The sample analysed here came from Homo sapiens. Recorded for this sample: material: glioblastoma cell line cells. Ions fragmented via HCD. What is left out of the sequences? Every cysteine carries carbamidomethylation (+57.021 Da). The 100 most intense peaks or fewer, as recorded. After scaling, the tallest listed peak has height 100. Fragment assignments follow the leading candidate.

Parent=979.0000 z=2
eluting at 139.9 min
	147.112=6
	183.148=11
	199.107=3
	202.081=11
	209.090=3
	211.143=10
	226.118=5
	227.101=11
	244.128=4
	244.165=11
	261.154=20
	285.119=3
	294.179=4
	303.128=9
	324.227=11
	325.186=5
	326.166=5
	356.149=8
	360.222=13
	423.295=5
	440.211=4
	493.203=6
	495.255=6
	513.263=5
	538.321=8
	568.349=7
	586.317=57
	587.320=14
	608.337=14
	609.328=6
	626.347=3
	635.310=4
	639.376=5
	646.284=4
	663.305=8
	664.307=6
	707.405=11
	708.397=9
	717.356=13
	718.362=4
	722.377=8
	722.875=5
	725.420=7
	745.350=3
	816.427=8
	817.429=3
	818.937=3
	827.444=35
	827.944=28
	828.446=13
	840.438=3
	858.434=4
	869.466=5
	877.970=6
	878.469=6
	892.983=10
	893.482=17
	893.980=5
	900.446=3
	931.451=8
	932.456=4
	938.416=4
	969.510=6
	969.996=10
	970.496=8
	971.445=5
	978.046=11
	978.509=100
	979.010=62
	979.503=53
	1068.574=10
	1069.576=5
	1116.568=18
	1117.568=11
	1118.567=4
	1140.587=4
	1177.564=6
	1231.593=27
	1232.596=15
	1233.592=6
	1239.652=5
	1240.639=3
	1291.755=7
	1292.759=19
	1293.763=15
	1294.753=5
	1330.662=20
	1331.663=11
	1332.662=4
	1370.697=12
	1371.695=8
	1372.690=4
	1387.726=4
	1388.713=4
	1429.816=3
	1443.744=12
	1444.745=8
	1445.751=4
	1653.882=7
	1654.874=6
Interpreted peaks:
mz,ion
978.509,p++
979.010,p++ iso1
586.317,y5
979.503,p++ iso2
827.444,y15++
827.944,y15++ iso1
1231.593,y11
261.154,y2
1330.662,y12
1116.568,y10
1232.596,y11 iso1
587.320,y5 iso1
608.337,b6-H2O
360.222,y3
828.446,y15++ iso2
717.356,y6
1443.744,y13
1370.697,b13
707.405,b7-H2O
1331.663,y12 iso1
183.148,int PI-CO
227.101,int PE
202.081,b2
324.227,int PIL
1117.568,y10 iso1
211.143,int PI
969.996,p-NH3++
303.128,b3
1371.695,b13 iso1
931.451,y8
1444.745,y13 iso1
538.321,int PILVD
970.496,p-NH3++ iso1
722.377,y13++
816.427,y7
1653.882,y15
725.420,b7
147.112,y1
878.469,y16++ iso1
1654.874,y15 iso1
877.970,y16++
1233.592,y11 iso2
495.255,b5-H2O
513.263,b5
1239.652,b12
722.875,y13++ iso1
423.295,int PILV
1332.662,y12 iso2
718.362,y6 iso1
244.128,y2-NH3
1140.587,b11
440.211,int PEVN
1118.567,y10 iso2
1445.751,y13 iso2
1372.690,b13 iso2
932.456,y8 iso1
285.119,b3-H2O
626.347,b6
840.438,b8
199.107,int TP
209.090,int PE-H2O
817.429,y7 iso1
Sequences that fit:
1) SNTPILVDGKDVMPEVNK with an M+1 precursor (0.90)
Modifications: none
Monoisotopic mass: 1955.0034 Da
Intensity explained: 76%
Backbone bonds with an ion: 13 of 17